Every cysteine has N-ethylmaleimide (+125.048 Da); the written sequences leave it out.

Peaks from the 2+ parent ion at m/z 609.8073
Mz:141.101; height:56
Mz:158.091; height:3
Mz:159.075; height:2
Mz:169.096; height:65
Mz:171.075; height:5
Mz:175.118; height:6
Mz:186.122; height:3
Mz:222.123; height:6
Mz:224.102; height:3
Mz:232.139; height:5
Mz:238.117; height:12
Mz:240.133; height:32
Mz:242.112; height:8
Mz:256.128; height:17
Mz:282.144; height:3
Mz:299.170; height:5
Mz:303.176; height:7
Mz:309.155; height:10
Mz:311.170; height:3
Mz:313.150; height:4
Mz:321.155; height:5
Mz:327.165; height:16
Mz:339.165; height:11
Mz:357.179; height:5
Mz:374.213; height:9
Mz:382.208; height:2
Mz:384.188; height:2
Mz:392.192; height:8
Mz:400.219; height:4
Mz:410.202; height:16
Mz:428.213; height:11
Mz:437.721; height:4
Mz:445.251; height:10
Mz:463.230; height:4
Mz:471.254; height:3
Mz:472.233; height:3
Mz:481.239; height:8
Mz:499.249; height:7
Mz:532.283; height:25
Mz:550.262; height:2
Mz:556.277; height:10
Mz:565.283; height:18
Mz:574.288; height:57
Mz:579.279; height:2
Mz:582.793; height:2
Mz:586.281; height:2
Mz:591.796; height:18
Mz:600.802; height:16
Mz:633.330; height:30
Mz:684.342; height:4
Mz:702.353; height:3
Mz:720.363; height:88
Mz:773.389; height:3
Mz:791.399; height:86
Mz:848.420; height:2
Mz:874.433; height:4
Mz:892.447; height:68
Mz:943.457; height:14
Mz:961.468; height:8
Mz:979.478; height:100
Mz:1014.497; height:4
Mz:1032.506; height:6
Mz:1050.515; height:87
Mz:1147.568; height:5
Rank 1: APASTASTSAAAGR
Reliability: 99%
Modifications: none | Formula: C48H83N17O20 | Calculated mass: 1217.6000 Da | Mass error: +0.0 ppm | Intensity explained: 88% | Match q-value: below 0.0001 | Cleavage: one end was not made by the enzyme
Peak labels:
- y(1), 175.118
- y(2), 232.139
- y(3), 303.176
- y(4), 374.213
- y(5), 445.251
- y(6), 532.283
- y(7), 633.330
- y(8), 720.363
- y(9), 791.399
- y(10), 892.447
- y(11), 979.478
- y(12), 1050.515
- y(13), 1147.568
- y(13)^2, 574.288
- b(2), 169.096
- b(3), 240.133
- b(4), 327.165
- b(5), 428.213
- b(6), 499.249
- b(7), 586.281
- y(1)-17, 158.091
- y(8)-18, 702.353
- y(9)-18, 773.389
- y(10)-18, 874.433
- y(10)-18^2, 437.721
- y(11)-18, 961.468
- y(12)-18, 1032.506
- y(13)-18^2, 565.283
- b(3)-18, 222.123
- b(4)-18, 309.155
- b(5)-18, 410.202
- b(6)-18, 481.239
- a(2), 141.101
- a(4), 299.170
- a(5), 400.219
- a(6), 471.254
- prec-18^2, 600.802
- int(AS), 159.075
- int(PAS-18), 238.117
- int(PAS), 256.128
- int(PAST), 357.179

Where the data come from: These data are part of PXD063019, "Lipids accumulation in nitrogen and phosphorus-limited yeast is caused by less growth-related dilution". Organisms in this study: Yarrowia lipolytica and Rhodotorula toruloides. Sample conditions: strain: IFO0880; material: cells; method: label-free data-dependent acquisition, Orbitrap Fusion Lumos. Protein cleavage by trypsin. MS/MS fragmentation: HCD.